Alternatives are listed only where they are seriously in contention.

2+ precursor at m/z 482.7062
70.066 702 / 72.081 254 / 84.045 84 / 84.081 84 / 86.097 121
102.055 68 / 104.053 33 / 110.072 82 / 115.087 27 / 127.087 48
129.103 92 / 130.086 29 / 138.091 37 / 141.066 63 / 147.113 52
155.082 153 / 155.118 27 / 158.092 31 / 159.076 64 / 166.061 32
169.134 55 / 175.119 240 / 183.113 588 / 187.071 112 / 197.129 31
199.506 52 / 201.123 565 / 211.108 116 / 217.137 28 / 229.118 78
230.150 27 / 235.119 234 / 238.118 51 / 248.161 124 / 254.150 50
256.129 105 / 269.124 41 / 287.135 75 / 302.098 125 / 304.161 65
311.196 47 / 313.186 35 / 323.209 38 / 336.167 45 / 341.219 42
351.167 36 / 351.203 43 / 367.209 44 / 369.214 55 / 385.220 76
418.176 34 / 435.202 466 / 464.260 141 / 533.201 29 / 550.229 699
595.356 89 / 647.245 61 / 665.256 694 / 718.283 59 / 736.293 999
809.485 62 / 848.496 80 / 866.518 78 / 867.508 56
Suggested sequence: EVADDMER - 99%
Elemental formula: C37H61N11O17S | Calculated mass: 963.3968 Da | Error: +1.1 ppm | Matched intensity: 56% | Measured neutral mass: 963.398 Da
Matched peaks:
  175.119 y_1
  304.161 y_2
  435.202 y_3
  550.229 y_4
  665.256 y_5
  736.293 y_6
  229.118 b_2
  158.092 y_1-NH3
  287.135 y_2-NH3
  418.176 y_3-NH3
  533.201 y_4-NH3
  647.245 y_5-H2O
  718.283 y_6-H2O
  211.108 b_2-H2O
  102.055 a_1
  201.123 a_2
  159.076 internal AD-CO
  187.071 internal AD
  302.098 internal ADD
  72.081 imm(V)
  84.045 imm(E-H2O)
  104.053 imm(M)

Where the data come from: Experimental condition: organism: Treponema phagedenis; material: cell pellet. Digestion: trypsin. What were the spectra measured on? Q Exactive.